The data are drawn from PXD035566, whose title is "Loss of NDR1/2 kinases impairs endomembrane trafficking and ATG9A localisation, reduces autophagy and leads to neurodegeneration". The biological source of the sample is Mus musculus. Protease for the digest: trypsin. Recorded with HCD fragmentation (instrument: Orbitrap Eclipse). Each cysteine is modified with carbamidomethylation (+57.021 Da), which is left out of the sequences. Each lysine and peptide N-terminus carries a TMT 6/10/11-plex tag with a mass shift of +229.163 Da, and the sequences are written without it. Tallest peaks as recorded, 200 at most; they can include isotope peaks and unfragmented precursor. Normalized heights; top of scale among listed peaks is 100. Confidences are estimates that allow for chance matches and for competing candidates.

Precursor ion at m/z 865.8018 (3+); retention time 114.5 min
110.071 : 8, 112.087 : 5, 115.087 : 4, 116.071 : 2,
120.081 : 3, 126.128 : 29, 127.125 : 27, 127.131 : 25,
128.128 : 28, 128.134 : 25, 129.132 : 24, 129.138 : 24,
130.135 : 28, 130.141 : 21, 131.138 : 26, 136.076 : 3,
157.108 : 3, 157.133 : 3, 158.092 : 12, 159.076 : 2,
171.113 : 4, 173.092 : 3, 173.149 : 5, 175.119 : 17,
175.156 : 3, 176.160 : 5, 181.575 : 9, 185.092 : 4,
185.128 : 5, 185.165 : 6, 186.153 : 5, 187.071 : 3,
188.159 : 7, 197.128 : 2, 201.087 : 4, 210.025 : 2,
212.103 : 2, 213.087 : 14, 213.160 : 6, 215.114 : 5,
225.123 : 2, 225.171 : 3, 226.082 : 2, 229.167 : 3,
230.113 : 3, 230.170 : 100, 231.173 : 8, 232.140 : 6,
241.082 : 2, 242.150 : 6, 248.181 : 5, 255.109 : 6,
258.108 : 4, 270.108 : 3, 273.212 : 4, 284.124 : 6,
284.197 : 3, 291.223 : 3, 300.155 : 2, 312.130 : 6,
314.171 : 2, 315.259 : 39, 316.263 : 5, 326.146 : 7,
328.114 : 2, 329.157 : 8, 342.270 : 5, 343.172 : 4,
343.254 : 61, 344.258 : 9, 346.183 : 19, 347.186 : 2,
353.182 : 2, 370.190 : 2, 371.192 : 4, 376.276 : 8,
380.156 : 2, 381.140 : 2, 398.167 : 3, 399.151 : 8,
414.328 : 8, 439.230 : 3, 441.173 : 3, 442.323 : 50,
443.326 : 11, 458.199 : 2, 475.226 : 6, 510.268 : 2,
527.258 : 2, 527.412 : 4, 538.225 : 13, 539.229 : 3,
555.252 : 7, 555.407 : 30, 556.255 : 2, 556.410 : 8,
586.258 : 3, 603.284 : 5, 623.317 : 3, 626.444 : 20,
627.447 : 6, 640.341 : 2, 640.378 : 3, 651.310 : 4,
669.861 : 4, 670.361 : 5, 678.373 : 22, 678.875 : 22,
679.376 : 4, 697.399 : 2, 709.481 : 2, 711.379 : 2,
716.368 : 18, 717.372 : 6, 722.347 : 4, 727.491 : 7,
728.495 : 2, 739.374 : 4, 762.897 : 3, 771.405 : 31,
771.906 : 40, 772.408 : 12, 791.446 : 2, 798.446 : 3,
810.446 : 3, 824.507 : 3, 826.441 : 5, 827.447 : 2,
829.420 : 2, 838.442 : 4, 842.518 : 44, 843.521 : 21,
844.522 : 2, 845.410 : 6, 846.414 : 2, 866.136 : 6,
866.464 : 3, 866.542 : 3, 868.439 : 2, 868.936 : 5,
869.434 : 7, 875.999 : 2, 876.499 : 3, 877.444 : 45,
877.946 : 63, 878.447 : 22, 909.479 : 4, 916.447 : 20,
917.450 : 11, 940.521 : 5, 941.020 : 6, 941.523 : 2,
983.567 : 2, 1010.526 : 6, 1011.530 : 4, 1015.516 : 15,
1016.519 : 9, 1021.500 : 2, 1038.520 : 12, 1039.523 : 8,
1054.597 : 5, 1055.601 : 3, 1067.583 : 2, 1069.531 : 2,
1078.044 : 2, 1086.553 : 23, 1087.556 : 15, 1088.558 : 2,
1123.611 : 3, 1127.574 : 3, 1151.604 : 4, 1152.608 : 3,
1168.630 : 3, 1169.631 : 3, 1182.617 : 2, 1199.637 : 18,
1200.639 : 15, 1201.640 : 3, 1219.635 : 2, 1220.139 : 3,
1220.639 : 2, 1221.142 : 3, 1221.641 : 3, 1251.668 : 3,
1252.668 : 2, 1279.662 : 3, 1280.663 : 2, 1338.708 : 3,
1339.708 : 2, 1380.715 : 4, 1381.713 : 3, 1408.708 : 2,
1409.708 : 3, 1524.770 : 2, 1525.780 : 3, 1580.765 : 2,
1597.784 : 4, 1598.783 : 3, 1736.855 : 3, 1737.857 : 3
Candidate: IVLATDPDADRLAVAELQENGR (0.99)
Modifications: only the fixed ones | Share of listed intensity explained: 81% | From protein: Glucose 1,6-bisphosphate synthase (Pgm2l1, Q8CAA7)
Fragment assignments:
tag ion 230.170
y16++ iso1 877.946
b1+ 343.254
b2+ 442.323
y16++ 877.444
b6+ 842.518
y14++ iso1 771.906
a1+ 315.259
y14++ 771.405
b3+ 555.407
tag reporter 126.128
tag reporter 128.128
tag reporter 130.135
tag reporter 127.125
tag reporter 131.138
tag reporter 128.134
tag reporter 127.131
tag reporter 129.132
tag reporter 129.138
y10+ 1086.553
y12++ iso1 678.875
y16++ iso2 878.447
y12++ 678.373
tag reporter 130.141
b6+ iso1 843.521
b4+ 626.444
y8+ 916.447
y3+ 346.183
y6+ 716.368
y11+ 1199.637
y1+ 175.119
y11+ iso1 1200.639
y9+ 1015.516
y10+ iso1 1087.556
internal DP 213.087
y1-NH3+ 158.092
y14++ iso2 772.408
b2+ iso1 443.326
y8+ iso1 917.450
b1+ iso1 344.258
y9+ iso1 1016.519
b3+ iso1 556.410
tag ion iso1 231.173
y3-NH3+ 329.157
internal DPDA 399.151
a2+ 414.328
b5+ 727.491
internal PDADR 555.252
y16-NH3++ iso1 869.434
internal VL-CO 185.165
internal LQ 242.150
y7+ 845.410
b16++ iso1 941.020
y4+ 475.226
y6+ iso1 717.372
internal PDA 284.124
y2+ 232.140
internal VL 213.160
b4+ iso1 627.447
imm R-NH3 112.087
y16-NH3++ 868.936
a1+ iso1 316.263
y5+ 603.284
y12-NH3++ iso1 670.361
b16++ 940.521
internal LA 185.128
b8+ 1054.597
y2-NH3+ 215.114
internal ELQ 371.192
y12++ iso2 679.376
internal DP-CO 185.092
internal ADR 343.172
y12-NH3++ 669.861
a3+ 527.412
internal AE 201.087
internal QE 258.108
internal AV 171.113
b6-H2O+ 824.507
y12-NH3+ 1338.708
internal LA-CO 157.133
internal DA 187.071
y16-NH3+ iso1 1737.857
y11+ iso2 1201.640
y14-NH3+ iso1 1525.780
b8+ iso1 1055.601
y1-H2O+ 157.108
y5-NH3+ 586.258
y16-NH3+ 1736.855
internal VLA 284.197
b15++ iso1 876.499
y14-NH3++ 762.897
internal AT 173.092
internal QE-CO 230.113
internal DPD 328.114
internal VAE 300.155
y12-NH3+ iso1 1339.708
y3+ iso1 347.186
y7+ iso1 846.414
b5+ iso1 728.495
internal AEL 314.171
y10+ iso2 1088.558
b16++ iso2 941.523
b6+ iso2 844.522
internal PDADR iso1 556.255
y14-NH3+ 1524.770
b5-H2O+ 709.481
internal ELQ-H2O 353.182
y10-NH3+ 1069.531
y4-NH3+ 458.199
b15++ 875.999
y16-H2O++ 868.439
internal DA-CO 159.076